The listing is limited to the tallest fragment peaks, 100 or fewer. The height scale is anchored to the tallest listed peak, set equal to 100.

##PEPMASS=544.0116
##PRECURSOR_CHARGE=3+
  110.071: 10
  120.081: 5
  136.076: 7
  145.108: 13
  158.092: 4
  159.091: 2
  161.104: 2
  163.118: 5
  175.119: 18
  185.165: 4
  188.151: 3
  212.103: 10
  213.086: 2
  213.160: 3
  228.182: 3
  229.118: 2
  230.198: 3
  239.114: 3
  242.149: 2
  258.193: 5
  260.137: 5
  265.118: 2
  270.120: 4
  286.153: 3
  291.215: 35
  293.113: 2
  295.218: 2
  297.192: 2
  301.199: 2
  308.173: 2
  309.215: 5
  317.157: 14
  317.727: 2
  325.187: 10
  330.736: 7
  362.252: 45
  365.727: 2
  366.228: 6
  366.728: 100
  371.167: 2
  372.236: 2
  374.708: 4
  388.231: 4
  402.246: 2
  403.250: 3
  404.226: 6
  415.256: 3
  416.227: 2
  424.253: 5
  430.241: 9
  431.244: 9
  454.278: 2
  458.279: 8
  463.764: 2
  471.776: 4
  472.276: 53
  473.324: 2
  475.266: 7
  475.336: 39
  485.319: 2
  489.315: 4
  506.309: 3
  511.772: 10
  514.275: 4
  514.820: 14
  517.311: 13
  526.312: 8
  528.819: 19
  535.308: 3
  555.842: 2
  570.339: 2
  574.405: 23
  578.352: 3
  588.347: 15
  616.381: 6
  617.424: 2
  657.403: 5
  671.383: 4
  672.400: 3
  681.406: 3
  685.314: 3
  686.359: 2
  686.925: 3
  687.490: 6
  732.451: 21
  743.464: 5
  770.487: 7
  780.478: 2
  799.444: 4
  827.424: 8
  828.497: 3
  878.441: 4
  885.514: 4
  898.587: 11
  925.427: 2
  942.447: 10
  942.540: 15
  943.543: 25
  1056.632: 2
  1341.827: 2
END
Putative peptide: [+144.1021]-LSK[+144.1021]DPNIVIAK[+144.1021], confident, 99%
Modifications: an iTRAQ 4-plex tag on the N-terminus, an iTRAQ 4-plex tag on K3 and an iTRAQ 4-plex tag on K11 | Error: -3.7 ppm | Share of listed intensity explained: 57% | Cleavages seen: 9 of 10 | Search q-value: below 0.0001 | Taxon: Mus musculus | Residues the ladder does not order: S2-K3
Peak assignments:
* 145.108 = cleaved tag
* 185.165 = internal IV-28
* 212.103 = internal PN
* 213.086 = internal DP
* 213.160 = internal IV
* 230.198 = a1
* 258.193 = b1
* 291.215 = y1
* 309.215 = b3^2+
* 325.187 = internal PNI
* 362.252 = y2
* 366.728 = b4^2+
* 388.231 = internal K[+144.1021]D
* 415.256 = b5^2+
* 424.253 = internal PNIV
* 463.764 = b6-17^2+
* 472.276 = b6^2+
* 475.266 = internal SK[+144.1021]D
* 475.336 = y3
* 528.819 = b7^2+
* 574.405 = y4
* 578.352 = b8^2+
* 617.424 = b3
* 686.925 = y10^2+
* 687.490 = y5
* 732.451 = b4
* 898.587 = y7
* 943.543 = b6
* 1056.632 = b7

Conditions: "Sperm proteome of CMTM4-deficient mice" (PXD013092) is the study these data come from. The analysed material came from Mus musculus. Sample details: material: sperm; itraq mix: Cmtm4 knockout and wild type. enzyme=trypsin. Data were collected on Q Exactive.